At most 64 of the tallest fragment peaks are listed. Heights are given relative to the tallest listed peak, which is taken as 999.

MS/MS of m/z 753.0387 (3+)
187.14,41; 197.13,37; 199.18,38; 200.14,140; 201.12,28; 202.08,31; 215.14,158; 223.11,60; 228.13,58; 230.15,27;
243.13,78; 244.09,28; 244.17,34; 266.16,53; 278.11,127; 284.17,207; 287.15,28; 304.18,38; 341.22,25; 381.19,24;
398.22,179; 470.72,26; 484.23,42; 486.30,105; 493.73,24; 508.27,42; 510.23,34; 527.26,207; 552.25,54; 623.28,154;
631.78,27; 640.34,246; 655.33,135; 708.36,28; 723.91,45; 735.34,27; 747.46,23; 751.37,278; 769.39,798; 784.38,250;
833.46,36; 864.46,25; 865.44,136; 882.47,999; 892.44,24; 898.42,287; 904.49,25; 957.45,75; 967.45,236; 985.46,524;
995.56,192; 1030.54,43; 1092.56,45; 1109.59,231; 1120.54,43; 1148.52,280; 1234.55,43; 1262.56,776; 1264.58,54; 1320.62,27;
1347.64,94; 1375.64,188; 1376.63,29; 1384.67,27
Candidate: FRGFFENSYNIIEIENHK
Estimated confidence: near certain, 98%
Chemical formula: C104H149N27O30 | Matched intensity: 89% | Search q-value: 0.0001 | Protein: Putative metallophosphoesterase (NVIE_028520, A0A060HUL4) | Protein positions: 205-222 | Organism: Nitrososphaera viennensis | Neutral mass: 2256.094 Da | Stretches of unproven order: F1-R2, G3-F4, H17-K18
Fragment matches:
internal-NI-CO	200.14
internal-NS	202.08
internal-IE-CO	215.14
internal-NI	228.13
internal-IE	243.13
internal-EN	244.09
y2-H2O+	266.16
internal-YN	278.11
y2+	284.17
b2-NH3+	287.15
b2+	304.18
internal-NII	341.22
y3-NH3+	381.19
y3+	398.22
b8-H2O++	484.23
b4+	508.27
y4-NH3+	510.23
y4+	527.26
b10-NH3++	623.28
b10++	631.78
y5+	640.34
b5+	655.33
y6-H2O+	751.37
y6+	769.39
b6+	784.38
y7-H2O+	864.46
y7-NH3+	865.44
y7+	882.47
b7+	898.42
a8+	957.45
b8-H2O+	967.45
b8+	985.46
y8+	995.56
y9-NH3+	1092.56
y9+	1109.59
b9+	1148.52
b10+	1262.56
a11+	1347.64
b11+	1375.64

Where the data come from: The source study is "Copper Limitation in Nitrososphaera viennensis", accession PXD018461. Sample source (organism): Nitrososphaera viennensis EN76. Conditions of this sample: strain: EN76; material: cells; treatment: copper limitation (TETA chelator); time: 13 days; extract: TRIzol protein extract. Protein cleavage by trypsin. MS/MS acquired on Q Exactive Plus. Multiply charged fragments may be listed at their singly charged m/z, since the data were charge-deconvoluted.